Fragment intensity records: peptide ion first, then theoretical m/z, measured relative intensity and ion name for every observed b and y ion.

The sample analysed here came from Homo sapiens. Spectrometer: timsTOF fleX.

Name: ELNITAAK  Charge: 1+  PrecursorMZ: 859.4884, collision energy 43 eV
289.187 40 y3
357.177 100 b3
390.235 65 y4
470.261 53 b4
503.319 47 y5
571.309 27 b5
617.362 38 y6
642.346 52 b6
713.383 41 b7
730.446 29 y7

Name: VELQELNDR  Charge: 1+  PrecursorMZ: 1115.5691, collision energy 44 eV
599.304 90 b5
646.315 94 y5
826.430 79 b7
887.458 45 y7
941.457 100 b8

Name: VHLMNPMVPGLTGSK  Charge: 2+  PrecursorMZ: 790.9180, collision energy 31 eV
237.135 81 b2
350.219 77 b3
392.214 68 y4
481.259 85 b4
562.320 46 y6
595.302 79 b5
659.372 100 y7
889.481 23 y9
922.464 69 b8
986.534 54 y10
1019.516 46 b9
1100.577 44 y11
1231.617 40 y12
1344.701 11 y13

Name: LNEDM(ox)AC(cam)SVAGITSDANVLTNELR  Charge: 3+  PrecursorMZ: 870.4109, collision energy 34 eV
479.769 32 y8²⁺
531.289 31 y4
619.239 24 b5
632.336 40 y5
666.841 10 y12²⁺
690.276 79 b6
745.420 79 y6
787.413 100 y15²⁺
850.307 41 b7
958.532 10 y8
1029.569 43 y9
1036.407 40 b9
1144.596 18 y10
1164.466 18 b11
1231.628 7 y11
1277.550 19 b12

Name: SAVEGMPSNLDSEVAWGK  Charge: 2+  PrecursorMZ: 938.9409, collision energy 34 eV
390.214 61 y3
444.209 66 b5
461.251 42 y4
560.319 54 y5
575.249 100 b6
672.302 50 b7
759.334 55 b8
776.394 30 y7
873.377 18 b9
891.421 40 y8
1004.505 47 y9
1101.488 18 b11
1205.580 35 y11
1302.632 19 y12
1416.631 8 b14

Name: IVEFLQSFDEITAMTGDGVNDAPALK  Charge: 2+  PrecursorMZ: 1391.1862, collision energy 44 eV
428.287 80 y4
499.324 60 y5
602.355 21 b5
728.394 65 y7
730.413 100 b6
1056.532 41 y11
1157.580 39 y12
1288.620 45 y13
1422.715 57 b12
1624.793 38 b14

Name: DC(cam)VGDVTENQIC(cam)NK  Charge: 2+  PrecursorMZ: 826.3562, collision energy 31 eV
261.156 35 y2
276.065 24 b2
375.133 47 b3
421.186 55 y3
432.155 28 b4
534.270 30 y4
547.182 35 b5
646.250 100 b6
662.329 10 y5
747.298 37 b7
776.372 47 y6
876.340 8 b8
905.415 4 y7
990.383 19 b9
1006.462 33 y8
1105.531 43 y9
1118.442 17 b10
1220.558 10 y10
1231.526 5 b11
1277.579 31 y11
1376.647 22 y12
1391.557 13 b12

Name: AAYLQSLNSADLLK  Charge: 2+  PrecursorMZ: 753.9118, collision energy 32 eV
306.145 26 b3
373.281 60 y3
419.229 42 b4
488.308 44 y4
547.287 59 b5
559.345 23 y5
634.320 34 b6
646.377 23 y6
747.404 31 b7
760.420 94 y7
861.446 44 b8
873.504 89 y8
948.479 51 b9
960.536 100 y9
1088.595 24 y10
1134.543 52 b11
1201.679 15 y11
1360.711 46 b13

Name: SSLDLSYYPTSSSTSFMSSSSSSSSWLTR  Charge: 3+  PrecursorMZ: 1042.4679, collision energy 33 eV
389.251 55 y3
403.182 56 b4
575.330 37 y4
603.298 87 b6
662.362 60 y5
749.394 69 y6
766.362 14 b7
818.867 97 y15²⁺
836.426 31 y7
923.458 12 y8
929.425 68 b8
956.423 17 y18²⁺
1010.490 47 y9
1097.522 90 y10
1098.989 97 y21²⁺
1184.554 60 y11
1271.586 33 y12
1305.569 100 y24²⁺

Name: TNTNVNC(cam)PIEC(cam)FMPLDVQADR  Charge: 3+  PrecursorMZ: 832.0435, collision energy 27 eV
457.241 89 y8²⁺
522.761 86 y9²⁺
530.257 48 b5
740.832 56 y12²⁺
816.421 63 y7
913.474 100 y8
925.915 71 y15²⁺
982.937 98 y16²⁺
1014.467 60 b9
1044.514 10 y9
1450.609 26 b12
1581.649 51 b13

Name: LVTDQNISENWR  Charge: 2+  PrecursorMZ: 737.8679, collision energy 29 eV
314.207 30 b3
361.198 32 y2
429.234 27 b4
557.293 53 b5
671.336 48 b6
691.316 100 y5
784.420 57 b7
804.400 33 y6
918.443 35 y7
1000.495 20 b9
1046.501 19 y8
1114.537 38 b10
1161.528 19 y9
1262.576 36 y10